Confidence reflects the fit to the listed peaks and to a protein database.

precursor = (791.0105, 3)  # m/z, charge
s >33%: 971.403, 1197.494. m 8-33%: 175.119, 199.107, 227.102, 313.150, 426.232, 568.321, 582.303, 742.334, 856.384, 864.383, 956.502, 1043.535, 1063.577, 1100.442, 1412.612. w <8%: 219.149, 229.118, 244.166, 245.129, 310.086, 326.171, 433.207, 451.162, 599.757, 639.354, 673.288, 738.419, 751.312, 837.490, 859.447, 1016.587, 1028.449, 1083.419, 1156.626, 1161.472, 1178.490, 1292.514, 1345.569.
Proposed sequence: IGDKC(triox)WLYFPEDNC(cam)PFYR
Posterior probability: 80%
Close rivals: none close
Observed mass: 2370.010 Da
Peak identities: {"1197.494": "y9", "971.403": "y7", "1100.442": "y8", "582.303": "y4", "856.384": "y6", "864.383": "b7", "227.102": "int PE", "742.334": "y5", "199.107": "b4-NH3++", "175.119": "y1", "751.312": "b6", "245.129": "int FP", "1083.419": "y8-NH3", "451.162": "int C(triox)WL"}

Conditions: Taxonomy: Sordaria macrospora. Conditions of this sample: strain: R19027 (wild type); genotype: wild type; genome: PRJNA391581; material: mycelium; time: 7 days; medium: BMM liquid medium; method: trypsin digestion, pH 8. Digestion protease: trypsin.